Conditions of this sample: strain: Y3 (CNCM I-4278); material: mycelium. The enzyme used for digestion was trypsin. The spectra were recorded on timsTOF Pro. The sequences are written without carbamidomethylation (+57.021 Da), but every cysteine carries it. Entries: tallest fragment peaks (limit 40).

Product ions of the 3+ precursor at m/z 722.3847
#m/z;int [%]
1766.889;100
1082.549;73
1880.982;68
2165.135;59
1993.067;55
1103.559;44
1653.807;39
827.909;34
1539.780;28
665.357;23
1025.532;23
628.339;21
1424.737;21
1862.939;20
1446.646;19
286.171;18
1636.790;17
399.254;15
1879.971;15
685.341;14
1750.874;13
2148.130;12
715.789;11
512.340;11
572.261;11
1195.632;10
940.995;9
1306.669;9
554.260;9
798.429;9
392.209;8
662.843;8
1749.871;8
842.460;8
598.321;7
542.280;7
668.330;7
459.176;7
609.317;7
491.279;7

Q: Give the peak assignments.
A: 392.209 y4+; 491.279 y5+ +V; 628.339 y6+ +H; 1025.532 y10+; 1082.549 y11+ +G; 1195.632 y12+ +L; 598.321 y12++; 1424.737 y14+ +TQ; 1653.807 y16+ +DN; 1766.889 y17+ +L; 1879.971 y18+ +L; 1993.067 y19+ +L; 286.171 b3+ +TAL; 399.254 b4+ +L; 512.340 b5+ +L; 842.460 b8+ +DNT; 1306.669 y13-NH3+; 1636.790 y16-NH3+; 1749.871 y17-NH3+; 1862.939 y18-NH3+; 2165.135 prec+; 459.176 internal DNTQ; 1750.874 y17-NH3+ isotope

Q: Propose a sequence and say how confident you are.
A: TALLLDNTQLGPNSVHVSSAK [firm, 99%]

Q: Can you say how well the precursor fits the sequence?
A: Calculated m/z: 722.3902; error: -7.6 ppm.

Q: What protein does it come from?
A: RRM domain-containing protein (PDIGIT_LOCUS13774, A0A9W4XR55), residues 56 to 76.

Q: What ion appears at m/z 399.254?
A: The annotation at m/z 399.254 is b4+, which stands for the first 4 residues (TALL), charge 1+.

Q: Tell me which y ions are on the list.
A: y4, y5, y6, y10, y11, y12, y14, y16, y17, y18 and y19.